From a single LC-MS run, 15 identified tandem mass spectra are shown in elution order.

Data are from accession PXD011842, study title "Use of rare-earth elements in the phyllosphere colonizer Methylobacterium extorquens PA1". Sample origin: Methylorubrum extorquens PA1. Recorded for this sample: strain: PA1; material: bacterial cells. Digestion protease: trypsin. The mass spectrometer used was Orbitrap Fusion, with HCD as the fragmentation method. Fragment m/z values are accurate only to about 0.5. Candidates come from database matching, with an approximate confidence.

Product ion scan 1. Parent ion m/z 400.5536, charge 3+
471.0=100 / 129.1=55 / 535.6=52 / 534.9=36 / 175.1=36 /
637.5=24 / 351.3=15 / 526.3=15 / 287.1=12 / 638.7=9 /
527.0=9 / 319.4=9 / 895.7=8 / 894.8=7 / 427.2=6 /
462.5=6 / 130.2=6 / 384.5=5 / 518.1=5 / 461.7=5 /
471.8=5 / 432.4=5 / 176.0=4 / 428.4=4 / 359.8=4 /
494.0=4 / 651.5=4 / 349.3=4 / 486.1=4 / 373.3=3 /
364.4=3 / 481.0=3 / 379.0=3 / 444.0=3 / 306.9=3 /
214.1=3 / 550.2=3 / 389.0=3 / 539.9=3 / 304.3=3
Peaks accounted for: 175.1 y1, 427.2 y3, 214.1 y3^2, 637.5 y5, 319.4 y5^2, 471.0 y7^2, 534.9 y8^2, 351.3 y8-17^3 or y8-18^3, 638.7 y5 M+1
Candidates:
1. MKFRPLHDR, confident, 99%
Explained intensity: 48%
Cleavages seen: 5 of 8

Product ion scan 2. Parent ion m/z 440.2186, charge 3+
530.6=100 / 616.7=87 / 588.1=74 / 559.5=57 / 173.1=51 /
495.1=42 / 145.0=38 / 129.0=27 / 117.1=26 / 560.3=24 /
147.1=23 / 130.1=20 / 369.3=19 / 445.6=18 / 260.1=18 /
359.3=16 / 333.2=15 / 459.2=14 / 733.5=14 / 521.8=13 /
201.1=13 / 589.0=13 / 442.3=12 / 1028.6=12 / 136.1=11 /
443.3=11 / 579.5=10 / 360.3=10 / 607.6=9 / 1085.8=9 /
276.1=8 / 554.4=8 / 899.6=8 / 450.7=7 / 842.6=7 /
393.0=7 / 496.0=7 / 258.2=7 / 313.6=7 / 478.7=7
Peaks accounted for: 147.1 y1, 276.1 y2, 333.2 y3, 733.5 y7, 445.6 y8^2, 495.1 y9^2, 530.6 y10^2, 588.1 y11^2, 616.7 y12^2, 145.0 b2, 260.1 b3, 258.2 y2-18, 607.6 y12-18^2, 117.1 a2
Candidates:
1. SGDAVRPMTAGEK, confident, 99%
Explained intensity: 55%
Cleavages seen: 9 of 12
From protein: MFS transporter (BK022_01550, A0A1S1P8S3)

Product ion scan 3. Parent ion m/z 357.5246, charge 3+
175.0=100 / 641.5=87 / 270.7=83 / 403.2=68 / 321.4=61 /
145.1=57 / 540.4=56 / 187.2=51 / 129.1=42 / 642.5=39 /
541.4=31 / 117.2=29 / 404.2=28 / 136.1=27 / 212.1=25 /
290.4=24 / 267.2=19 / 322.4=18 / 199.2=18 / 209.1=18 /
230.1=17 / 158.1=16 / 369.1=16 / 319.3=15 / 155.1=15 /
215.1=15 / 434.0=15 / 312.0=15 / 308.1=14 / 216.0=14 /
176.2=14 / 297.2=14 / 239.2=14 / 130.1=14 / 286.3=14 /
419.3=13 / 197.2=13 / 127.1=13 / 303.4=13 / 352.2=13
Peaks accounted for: 175.0 y1, 290.4 y2, 403.2 y3, 540.4 y4, 641.5 y5, 321.4 y5^2, 145.1 b2, 158.1 y1-17, 127.1 b2-18, 117.2 a2, 642.5 y5 M+1
Candidates:
1. SGATLTHIDR, confident, 99%
Explained intensity: 47%
Cleavages seen: 6 of 9
From protein: Cyclic pyranopterin monophosphate synthase (moaC, A0A1P8QMQ8)

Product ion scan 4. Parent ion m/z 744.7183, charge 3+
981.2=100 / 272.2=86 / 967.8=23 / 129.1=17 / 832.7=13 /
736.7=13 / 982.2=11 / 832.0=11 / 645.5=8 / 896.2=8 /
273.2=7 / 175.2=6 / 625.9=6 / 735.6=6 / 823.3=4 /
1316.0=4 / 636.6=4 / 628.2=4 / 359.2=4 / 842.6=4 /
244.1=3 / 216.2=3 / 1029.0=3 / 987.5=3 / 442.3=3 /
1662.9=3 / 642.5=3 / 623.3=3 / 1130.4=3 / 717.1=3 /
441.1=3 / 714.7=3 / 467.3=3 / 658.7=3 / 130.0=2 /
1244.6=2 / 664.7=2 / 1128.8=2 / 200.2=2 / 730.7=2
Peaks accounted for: 175.2 y1, 272.2 y2, 987.5 y8, 967.8 y19^2, 645.5 y19^3, 735.6 b8, 623.3 b14^2, 823.3 b17^2, 981.2 b20^2
Candidates:
1. VAKPQGGPVGGPISDREEADPR, fairly confident, 90%
Explained intensity: 61%
Cleavages seen: 6 of 21

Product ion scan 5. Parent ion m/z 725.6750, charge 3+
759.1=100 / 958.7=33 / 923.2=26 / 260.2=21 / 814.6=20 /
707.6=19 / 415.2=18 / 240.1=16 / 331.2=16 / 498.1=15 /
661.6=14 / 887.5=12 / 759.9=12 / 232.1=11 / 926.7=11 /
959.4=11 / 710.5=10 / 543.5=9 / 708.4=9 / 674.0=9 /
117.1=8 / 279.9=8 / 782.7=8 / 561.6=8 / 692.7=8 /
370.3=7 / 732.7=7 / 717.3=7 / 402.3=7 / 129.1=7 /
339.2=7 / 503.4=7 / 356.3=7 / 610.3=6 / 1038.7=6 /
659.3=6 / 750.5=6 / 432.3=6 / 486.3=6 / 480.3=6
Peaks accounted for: 561.6 y10^2, 661.6 y12^2, 710.5 y13^2, 759.1 y14^2, 887.5 y16^2, 923.2 y17^2, 958.7 y18^2, 1038.7 y19^2, 692.7 y19^3, 260.2 b2, 331.2 b3, 402.3 b4, 659.3 b6, 232.1 a2
Candidates:
1. VC[+57.0215]AAEQPPLSM[+15.9949]KDGSGLENR, confident, 99%
Explained intensity: 52%
Cleavages seen: 8 of 19

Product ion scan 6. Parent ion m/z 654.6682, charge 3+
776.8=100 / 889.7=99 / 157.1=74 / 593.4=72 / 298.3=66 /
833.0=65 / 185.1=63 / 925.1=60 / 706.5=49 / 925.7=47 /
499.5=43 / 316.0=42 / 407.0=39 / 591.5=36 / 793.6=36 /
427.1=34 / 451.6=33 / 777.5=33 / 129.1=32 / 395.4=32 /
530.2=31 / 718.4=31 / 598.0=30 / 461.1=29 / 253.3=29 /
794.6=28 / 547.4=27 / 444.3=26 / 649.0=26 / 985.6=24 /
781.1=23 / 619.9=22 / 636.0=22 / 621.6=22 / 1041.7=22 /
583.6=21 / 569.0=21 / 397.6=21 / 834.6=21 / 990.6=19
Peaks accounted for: 591.5 y6, 706.5 y7, 793.6 y8, 397.6 y8^2, 461.1 y9^2, 776.8 y15^2, 833.0 y16^2, 889.7 y17^2, 593.4 y17^3, 925.1 y18^2, 185.1 b2, 298.3 b3, 1041.7 b10, 129.1 y1-18, 619.9 b12-18^2, 157.1 a2, 649.0 precursor-18^3
Candidates:
1. IALLSHSDFGQSDSASAKK, fairly confident, 90%
Explained intensity: 56%
Cleavages seen: 8 of 18

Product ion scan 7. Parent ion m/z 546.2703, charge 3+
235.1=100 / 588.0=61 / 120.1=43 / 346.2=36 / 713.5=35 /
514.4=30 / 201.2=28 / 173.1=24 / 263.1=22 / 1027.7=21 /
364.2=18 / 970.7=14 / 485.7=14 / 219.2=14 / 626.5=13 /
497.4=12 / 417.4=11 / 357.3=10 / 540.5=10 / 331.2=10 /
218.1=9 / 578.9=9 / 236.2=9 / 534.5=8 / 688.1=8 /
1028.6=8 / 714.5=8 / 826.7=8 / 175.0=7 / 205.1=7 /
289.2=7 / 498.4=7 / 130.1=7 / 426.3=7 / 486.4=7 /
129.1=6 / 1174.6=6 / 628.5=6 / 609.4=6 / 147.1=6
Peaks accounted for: 147.1 y1, 218.1 y2, 289.2 y3, 426.3 y4, 497.4 y5, 626.5 y6, 713.5 y7, 357.3 y7^2, 826.7 y8, 970.7 y10, 485.7 y10^2, 1027.7 y11, 514.4 y11^2, 1174.6 y12, 588.0 y12^2, 688.1 y14^2, 263.1 b2, 364.2 b3, 129.1 y1-18, 130.1 y1-17, 201.2 y2-17, 609.4 y6-17, 578.9 y12-18^2, 628.5 y13-18^2, 346.2 b3-18, 235.1 a2, 540.5 precursor-18^3, 120.1 immonium F, 714.5 y7 M+1, 1028.6 y11 M+1
Candidates:
1. DFTVFGGSLSEAHAAK, confident, 99%
Explained intensity: 85%
Cleavages seen: 13 of 15

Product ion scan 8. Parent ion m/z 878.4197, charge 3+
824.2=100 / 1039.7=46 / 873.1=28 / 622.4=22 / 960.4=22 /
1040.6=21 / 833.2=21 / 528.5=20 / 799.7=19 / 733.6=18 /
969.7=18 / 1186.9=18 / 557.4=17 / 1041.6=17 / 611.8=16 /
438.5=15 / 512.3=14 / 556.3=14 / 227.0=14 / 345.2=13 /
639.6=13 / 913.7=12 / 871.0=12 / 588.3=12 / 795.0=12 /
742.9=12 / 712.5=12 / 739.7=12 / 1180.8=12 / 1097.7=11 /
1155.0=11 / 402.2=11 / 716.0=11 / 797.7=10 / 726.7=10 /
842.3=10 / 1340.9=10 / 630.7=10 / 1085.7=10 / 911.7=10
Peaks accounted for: 799.7 y6, 969.7 y8, 1097.7 y9, 1340.9 y12, 1039.7 y19^2, 556.3 b5, 1085.7 b10, 733.6 b14^2, 833.2 b16^2, 824.2 b16-18^2, 528.5 a5
Candidates:
1. AYLAHPVAMMHADGAQAVANYFER, fairly confident, 90%
Explained intensity: 41%
Cleavages seen: 7 of 23

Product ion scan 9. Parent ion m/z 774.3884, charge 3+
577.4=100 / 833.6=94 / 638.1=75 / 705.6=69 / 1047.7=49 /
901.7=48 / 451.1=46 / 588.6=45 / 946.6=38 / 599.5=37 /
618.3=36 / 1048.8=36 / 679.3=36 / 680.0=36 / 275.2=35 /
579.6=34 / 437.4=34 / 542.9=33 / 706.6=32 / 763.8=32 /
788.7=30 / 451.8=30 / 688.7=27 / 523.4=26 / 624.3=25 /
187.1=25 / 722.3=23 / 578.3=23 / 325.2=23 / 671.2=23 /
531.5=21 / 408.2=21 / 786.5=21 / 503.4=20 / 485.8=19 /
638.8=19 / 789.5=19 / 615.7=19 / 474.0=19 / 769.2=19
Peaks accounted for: 503.4 y4, 618.3 y5, 705.6 y6, 833.6 y7, 946.6 y8, 474.0 y8^2, 1047.7 y9, 577.4 b4, 788.7 b6, 901.7 b7, 531.5 b8^2, 588.6 b9^2, 638.1 b10^2, 688.7 b11^2, 578.3 b4 M+1, 706.6 y6 M+1, 789.5 b6 M+1, 1048.8 y9 M+1
Candidates:
1. C[+57.0215]RFLPNLC[+57.0215]NVTLQSDTLNR, confident, 99%
Explained intensity: 56%
Cleavages seen: 11 of 18
From protein: Large ribosomal subunit protein bL28 (rpmB, A9W6T5)

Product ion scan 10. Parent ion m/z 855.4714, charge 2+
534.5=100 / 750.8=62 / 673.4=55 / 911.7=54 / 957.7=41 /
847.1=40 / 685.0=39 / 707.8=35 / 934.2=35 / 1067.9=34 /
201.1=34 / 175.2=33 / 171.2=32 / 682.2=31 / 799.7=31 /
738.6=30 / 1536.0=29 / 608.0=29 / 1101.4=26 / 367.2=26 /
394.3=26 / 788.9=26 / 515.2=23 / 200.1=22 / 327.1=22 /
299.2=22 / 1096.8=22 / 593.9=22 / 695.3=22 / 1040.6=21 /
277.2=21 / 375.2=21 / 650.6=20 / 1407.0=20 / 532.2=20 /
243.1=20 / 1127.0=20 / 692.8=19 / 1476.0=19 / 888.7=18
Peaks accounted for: 175.2 y1, 911.7 y8, 1067.9 y9, 367.2 b4, 799.7 b7, 1407.0 b13, 1536.0 b14, 534.5 y9^2 or b10^2
Candidates:
1. [-17.0265]-QLAAFERPNGLLIER, fairly confident, 90%
Explained intensity: 27%
Cleavages seen: 5 of 14
From protein: Gamma-glutamyl phosphate reductase (proA, A9W6Q2)

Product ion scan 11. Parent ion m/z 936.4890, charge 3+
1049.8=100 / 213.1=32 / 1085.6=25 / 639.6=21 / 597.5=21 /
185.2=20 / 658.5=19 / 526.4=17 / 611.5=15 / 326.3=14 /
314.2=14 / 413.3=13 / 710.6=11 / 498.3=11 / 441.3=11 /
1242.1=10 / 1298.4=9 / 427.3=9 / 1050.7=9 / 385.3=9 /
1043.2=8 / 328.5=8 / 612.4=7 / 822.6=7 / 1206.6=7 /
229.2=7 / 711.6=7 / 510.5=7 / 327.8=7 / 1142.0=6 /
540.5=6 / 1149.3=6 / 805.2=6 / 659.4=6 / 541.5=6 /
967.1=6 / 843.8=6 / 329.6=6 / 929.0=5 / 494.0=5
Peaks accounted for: 658.5 y5, 843.8 y15^2, 1049.8 y19^2, 1142.0 y21^2, 1298.4 y24^2, 213.1 b2, 326.3 b3, 526.4 b5, 639.6 b6, 710.6 b7, 185.2 a2, 498.3 a5, 611.5 a6, 659.4 y5 M+1, 711.6 b7 M+1
Candidates:
1. VILAELAPEGEKPDLSTGDLTPWAER, fairly confident, 90%
Explained intensity: 57%
Cleavages seen: 7 of 25
From protein: Uracil-DNA glycosylase (ung, B7KUA9)

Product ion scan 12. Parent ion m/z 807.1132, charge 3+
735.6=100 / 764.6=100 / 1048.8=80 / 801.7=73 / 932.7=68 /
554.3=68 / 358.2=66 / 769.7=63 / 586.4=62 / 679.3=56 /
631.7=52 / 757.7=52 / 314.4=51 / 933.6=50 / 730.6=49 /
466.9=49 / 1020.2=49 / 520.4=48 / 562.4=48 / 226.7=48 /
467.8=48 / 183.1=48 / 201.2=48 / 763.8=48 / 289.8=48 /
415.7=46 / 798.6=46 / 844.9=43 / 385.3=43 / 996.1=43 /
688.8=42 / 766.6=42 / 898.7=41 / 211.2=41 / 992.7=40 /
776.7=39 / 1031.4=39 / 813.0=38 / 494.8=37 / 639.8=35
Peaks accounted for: 358.2 y4, 932.7 y9, 813.0 y16^2, 1020.2 y20^2, 1048.8 y21^2, 211.2 b2, 844.9 b17^2, 466.9 y13^3 or y9^2, 933.6 y9 M+1
Candidates:
1. IPLGPFVAGLGNHTIVTTLC[+57.0215]PGGK, fairly confident, 90%
Explained intensity: 23%
Cleavages seen: 7 of 23

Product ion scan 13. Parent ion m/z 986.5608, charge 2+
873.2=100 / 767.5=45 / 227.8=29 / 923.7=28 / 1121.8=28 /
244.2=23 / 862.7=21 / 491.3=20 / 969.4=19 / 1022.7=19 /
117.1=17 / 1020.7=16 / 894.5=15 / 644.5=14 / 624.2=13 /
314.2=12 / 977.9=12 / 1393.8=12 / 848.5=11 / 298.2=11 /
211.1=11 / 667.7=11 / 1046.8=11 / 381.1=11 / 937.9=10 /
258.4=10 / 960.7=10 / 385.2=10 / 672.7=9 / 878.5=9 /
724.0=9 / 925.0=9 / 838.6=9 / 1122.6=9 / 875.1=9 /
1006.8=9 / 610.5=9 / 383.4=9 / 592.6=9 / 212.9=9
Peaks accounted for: 244.2 y2, 767.5 y7, 923.7 y9, 1022.7 y10, 1121.8 y11, 873.2 y18^2, 848.5 y8-18, 211.1 b2-17, 977.9 precursor-18^2, 1122.6 y11 M+1
Candidates:
1. VQPDPASGVVVGVPEALLPK, fairly confident, 90%
Explained intensity: 43%
Cleavages seen: 6 of 19

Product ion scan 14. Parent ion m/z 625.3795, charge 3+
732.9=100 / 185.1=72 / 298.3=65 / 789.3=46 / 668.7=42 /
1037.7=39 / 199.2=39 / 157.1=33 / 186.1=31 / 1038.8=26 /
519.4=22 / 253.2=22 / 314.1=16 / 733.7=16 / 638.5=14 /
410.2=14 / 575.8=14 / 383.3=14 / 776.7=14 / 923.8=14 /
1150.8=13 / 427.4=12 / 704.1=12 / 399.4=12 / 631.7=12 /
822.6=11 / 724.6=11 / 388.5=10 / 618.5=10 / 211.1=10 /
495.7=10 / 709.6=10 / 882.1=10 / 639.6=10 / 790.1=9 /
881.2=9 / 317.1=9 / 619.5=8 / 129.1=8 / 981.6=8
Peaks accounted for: 388.5 y4, 638.5 y6, 709.6 y7, 822.6 y8, 1037.7 y11, 519.4 y11^2, 1150.8 y12, 575.8 y12^2, 668.7 y14^2, 704.1 y15^2, 732.9 y16^2, 789.3 y17^2, 881.2 y19^2, 185.1 b2, 298.3 b3, 724.6 b8, 129.1 y1-18, 157.1 a2, 1038.8 y11 M+1
Candidates:
1. IALIGAGQIGGTLAHLAGLK, confident, 99%
Explained intensity: 65%
Cleavages seen: 12 of 19
From protein: Malate dehydrogenase (mdh, A9W386)

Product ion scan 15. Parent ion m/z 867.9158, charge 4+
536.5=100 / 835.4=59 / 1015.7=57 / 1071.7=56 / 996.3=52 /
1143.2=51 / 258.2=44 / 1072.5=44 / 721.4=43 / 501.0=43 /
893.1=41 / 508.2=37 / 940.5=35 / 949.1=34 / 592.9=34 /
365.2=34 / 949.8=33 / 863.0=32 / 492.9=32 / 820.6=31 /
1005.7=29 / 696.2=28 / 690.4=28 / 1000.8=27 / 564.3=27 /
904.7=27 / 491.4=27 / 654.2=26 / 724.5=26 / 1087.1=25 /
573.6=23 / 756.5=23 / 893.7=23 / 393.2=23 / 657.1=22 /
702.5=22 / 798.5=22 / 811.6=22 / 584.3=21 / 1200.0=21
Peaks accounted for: 696.2 y12^2, 949.1 y16^2, 1143.2 y19^2, 1200.0 y20^2, 501.0 b9^2, 1071.7 b10, 536.5 b10^2, 592.9 b11^2, 657.1 b12^2, 721.4 b13^2, 1005.7 y17-18^2, 258.2 b4^2 or y2-17, 1072.5 b10 M+1
Candidates:
1. C[+57.0215]EKPGELDAAIQEMLDYDGPVIFDC[+57.0215]IVDKK, fairly confident, 90%
Explained intensity: 40%
Cleavages seen: 7 of 29